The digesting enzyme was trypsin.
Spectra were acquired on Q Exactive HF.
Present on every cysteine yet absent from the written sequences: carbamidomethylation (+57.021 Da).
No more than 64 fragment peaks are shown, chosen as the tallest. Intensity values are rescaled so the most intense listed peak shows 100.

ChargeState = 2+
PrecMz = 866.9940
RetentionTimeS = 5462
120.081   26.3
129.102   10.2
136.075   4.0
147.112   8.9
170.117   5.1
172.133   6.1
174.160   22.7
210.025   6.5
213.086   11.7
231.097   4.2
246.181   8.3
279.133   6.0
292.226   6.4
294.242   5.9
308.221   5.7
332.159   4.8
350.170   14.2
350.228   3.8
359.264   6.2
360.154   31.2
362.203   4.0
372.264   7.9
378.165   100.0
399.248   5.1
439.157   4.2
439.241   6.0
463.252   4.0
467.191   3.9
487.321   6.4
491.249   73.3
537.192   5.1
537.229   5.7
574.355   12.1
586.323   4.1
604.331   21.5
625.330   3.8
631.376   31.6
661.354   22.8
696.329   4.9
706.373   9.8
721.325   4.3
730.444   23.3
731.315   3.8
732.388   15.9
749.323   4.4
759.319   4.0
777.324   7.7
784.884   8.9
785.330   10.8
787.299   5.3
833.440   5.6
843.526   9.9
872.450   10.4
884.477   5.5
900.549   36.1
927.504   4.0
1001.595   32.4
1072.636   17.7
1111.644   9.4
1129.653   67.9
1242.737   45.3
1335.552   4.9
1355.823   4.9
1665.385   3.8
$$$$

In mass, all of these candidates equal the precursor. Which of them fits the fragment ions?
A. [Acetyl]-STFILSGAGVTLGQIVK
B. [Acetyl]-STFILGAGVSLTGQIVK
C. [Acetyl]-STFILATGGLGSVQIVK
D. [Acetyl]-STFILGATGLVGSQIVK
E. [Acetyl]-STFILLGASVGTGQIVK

Select D ([Acetyl]-STFILGATGLVGSQIVK). Matching the b and y ions to the spectrum gives 11 for A, 15 for B, 15 for C, 21 for D and 11 for E.

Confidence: secure
Interpreted peaks: 378.165 b3; 491.249 b4; 1129.653 y12; 1242.737 y13; 900.549 y9; 1001.595 y10; 631.376 y6; 360.154 b3-H2O; 120.081 Imm-F; 730.444 y7; 661.354 b6; 604.331 b5; 1072.636 y11; 732.388 b7; 350.170 a3; 574.355 y5; 213.086 b2-H2O; 872.450 b9-H2O; 129.102 y1-H2O; 843.526 y8; 1111.644 y12-H2O; 147.112 y1; 246.181 y2; 487.321 y4; 359.264 y3; 833.440 b8; 1355.823 y14; 231.097 b2; 586.323 b5-H2O; 362.203 int(TFI); 463.252 a4